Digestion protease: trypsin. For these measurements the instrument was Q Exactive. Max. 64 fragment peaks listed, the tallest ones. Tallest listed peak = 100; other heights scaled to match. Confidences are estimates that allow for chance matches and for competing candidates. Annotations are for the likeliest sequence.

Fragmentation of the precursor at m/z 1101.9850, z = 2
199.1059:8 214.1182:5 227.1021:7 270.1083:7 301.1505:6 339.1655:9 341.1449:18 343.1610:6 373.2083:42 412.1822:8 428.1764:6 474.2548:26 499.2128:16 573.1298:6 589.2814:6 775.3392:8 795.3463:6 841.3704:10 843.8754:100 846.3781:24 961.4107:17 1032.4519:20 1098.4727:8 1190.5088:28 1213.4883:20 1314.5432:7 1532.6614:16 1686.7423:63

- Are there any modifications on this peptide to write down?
  None to report.

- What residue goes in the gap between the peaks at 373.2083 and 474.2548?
  The peaks are 101.0465 apart, matching threonine (T) with residue mass 101.0477.

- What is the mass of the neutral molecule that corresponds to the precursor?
  The m/z less the proton mass (1.00728), all multiplied by 2, is 2201.955 Da.

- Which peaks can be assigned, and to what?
  373.2083 y3, 474.2548 y4, 589.2814 y5, 775.3392 y7, 846.3781 y8, 961.4107 y9, 1032.4519 y10, 1190.5088 y12, 1532.6614 y16, 795.3463 y17++, 1686.7423 y18, 843.8754 y18++, 214.1182 b3, 301.1505 b4, 499.2128 b6-H2O, 199.1059 internal-TP, 227.1021 internal-EP, 339.1655 internal-PGPS, 343.1610 internal-PSSA

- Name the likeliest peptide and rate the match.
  {"AAASSEPGPSSASAADAADDTPEK": "99%"}

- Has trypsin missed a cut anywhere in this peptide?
  No, none.

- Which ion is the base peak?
  The peak at m/z 843.8754 belongs to y18++, i.e. the last 18 residues (PGPSSASAADAADDTPEK), charge 2+.

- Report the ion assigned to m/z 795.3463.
  The peak at m/z 795.3463 is y17++: the last 17 residues (GPSSASAADAADDTPEK), charge 2+.

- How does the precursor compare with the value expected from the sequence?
  By calculation the m/z is 1101.9853, which means an error of -0.3 ppm.